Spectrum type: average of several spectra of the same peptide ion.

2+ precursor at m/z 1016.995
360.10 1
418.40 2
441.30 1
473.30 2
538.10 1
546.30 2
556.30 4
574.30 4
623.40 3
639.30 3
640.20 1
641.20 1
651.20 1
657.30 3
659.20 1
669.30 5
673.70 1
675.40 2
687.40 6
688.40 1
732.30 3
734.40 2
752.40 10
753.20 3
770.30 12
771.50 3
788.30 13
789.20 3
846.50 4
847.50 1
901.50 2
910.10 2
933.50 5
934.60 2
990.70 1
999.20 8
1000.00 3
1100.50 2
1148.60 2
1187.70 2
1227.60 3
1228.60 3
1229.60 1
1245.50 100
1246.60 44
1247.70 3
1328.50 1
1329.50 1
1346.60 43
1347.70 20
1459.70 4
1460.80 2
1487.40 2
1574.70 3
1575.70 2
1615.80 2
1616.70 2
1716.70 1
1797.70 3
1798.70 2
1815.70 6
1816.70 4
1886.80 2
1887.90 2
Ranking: {"TLDEDITPQSSNWQTVAK": "high"}
Modifications: none | Chemical formula: C87H137N23O33 | Monoisotopic mass: 2031.9749 Da | Matched intensity: 81% | From protein: Probable sulfite reductase [NADPH] flavoprotein component (SPCC584.01c, Q09878) | Organism: Schizosaccharomyces pombe | Order not fixed by the main ion series: T1-L2, D3-E4, P8-S10, W13-Q14, T15-V16
Ions assigned:
- 556.30: b5-H2O
- 574.30: b5
- 623.40: y11++
- 669.30: b6-H2O
- 687.40: b6
- 688.40: b6 isotope
- 732.30: y6
- 770.30: b7-H2O
- 788.30: b7
- 789.20: b7 isotope
- 846.50: y7
- 847.50: y7 isotope
- 910.10: y16++
- 933.50: y8
- 934.60: y8 isotope
- 1100.50: b10
- 1227.60: y11-H2O
- 1228.60: y11-NH3
- 1229.60: y11-NH3 isotope
- 1245.50: y11
- 1246.60: y11 isotope
- 1346.60: y12
- 1347.70: y12 isotope
- 1574.70: y14
- 1575.70: y14 isotope
- 1615.80: b14
- 1616.70: b14 isotope
- 1797.70: b16-H2O
- 1815.70: b16
- 1816.70: b16 isotope
- 1886.80: b17
- 1887.90: b17 isotope

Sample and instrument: The sample was sourced from Schizosaccharomyces pombe. The data were collected using CID fragmentation. Fragments were measured at unit resolution, so match them within 0.5 m/z.